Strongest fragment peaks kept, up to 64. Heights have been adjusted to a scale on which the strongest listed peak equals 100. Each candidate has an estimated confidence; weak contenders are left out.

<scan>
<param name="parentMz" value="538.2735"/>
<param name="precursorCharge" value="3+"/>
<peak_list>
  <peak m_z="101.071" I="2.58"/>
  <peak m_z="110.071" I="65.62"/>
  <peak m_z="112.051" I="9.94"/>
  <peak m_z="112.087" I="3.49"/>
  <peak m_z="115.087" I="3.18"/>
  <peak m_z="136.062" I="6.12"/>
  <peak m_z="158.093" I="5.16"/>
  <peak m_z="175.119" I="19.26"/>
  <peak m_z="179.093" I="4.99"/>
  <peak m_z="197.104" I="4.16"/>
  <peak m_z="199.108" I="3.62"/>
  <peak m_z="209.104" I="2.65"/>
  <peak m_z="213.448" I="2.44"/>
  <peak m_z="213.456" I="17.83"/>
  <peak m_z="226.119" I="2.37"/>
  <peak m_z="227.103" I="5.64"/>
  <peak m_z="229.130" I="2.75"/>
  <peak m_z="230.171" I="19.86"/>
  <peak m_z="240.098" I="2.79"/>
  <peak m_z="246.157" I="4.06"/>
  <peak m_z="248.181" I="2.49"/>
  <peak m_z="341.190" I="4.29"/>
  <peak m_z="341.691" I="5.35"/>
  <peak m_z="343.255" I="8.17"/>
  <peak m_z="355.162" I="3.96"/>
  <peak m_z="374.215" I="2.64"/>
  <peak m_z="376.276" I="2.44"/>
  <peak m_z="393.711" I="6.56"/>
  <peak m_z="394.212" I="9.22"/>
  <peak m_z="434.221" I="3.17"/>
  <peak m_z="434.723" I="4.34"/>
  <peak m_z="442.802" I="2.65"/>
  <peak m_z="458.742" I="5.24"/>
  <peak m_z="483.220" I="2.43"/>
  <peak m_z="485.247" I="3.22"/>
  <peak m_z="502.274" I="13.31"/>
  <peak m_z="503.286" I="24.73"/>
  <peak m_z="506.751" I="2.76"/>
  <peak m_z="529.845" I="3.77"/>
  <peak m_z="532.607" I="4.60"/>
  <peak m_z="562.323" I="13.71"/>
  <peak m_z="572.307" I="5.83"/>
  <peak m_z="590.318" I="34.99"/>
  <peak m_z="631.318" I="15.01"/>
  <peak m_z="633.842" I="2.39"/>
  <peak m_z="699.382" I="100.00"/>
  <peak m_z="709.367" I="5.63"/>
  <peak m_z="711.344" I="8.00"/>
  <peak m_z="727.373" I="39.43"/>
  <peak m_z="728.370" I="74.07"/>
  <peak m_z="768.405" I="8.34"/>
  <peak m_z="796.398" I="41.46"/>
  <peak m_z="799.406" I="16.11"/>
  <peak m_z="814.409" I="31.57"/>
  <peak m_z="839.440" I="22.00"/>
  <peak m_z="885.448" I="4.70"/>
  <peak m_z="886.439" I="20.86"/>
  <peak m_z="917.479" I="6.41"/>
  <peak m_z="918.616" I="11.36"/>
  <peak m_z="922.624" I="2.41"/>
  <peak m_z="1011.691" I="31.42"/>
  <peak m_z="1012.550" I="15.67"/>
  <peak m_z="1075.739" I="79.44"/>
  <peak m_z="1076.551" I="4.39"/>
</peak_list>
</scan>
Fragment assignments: 175.119 [y1 +R] | 246.157 [y2 +A] | 374.215 [y3 +Q] | 502.274 [y4 +Q] | 631.318 [y5 +E] | 728.370 [y6 +P] | 799.406 [y7 +A] | 886.439 [y8 +S] | 343.255 [b1 +(+229.16)-I] | 503.286 [b2 +C(+57.02)] | 590.318 [b3 +S] | 727.373 [b4 +H] | 814.409 [b5 +S] | 885.448 [b6 +A] | 158.093 [y1-NH3] | 229.130 [y2-NH3] | 485.247 [y4-NH3] | 711.344 [y6-NH3] | 572.307 [b3-H2O] | 709.367 [b4-H2O] | 796.398 [b5-H2O] | 434.221 [b6-H2O++] | 562.323 [a3] | 699.382 [a4] | 199.108 [internal-PE-CO] | 227.103 [internal-PE] | 355.162 [internal-PEQ] | 483.220 [internal-PEQQ] | 101.071 [immonium Q] | 110.071 [immonium H] | 112.087 [immonium R-NH3] | 230.171 [whole tag]
Proposed sequence: (+229.16)-IC(+57.02)SHSAPEQQAR [near certain, 99%]
Formula: C63[13C]4H110N21[15N]O22S; Calculated monoisotopic mass: 1611.7990 Da; Precursor error: -0.2 ppm; Bond coverage: 11 of 11; Protein match: Surfeit locus protein 6 (SURF6, O75683); Species: Homo sapiens; Order not shown by the fragments: none

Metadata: Species sampled: Homo sapiens. For digestion, trypsin was used. Acquired on Q Exactive HF-X. These are deconvoluted peaks, so an ion of higher charge, the precursor included, can appear at its 1+ m/z.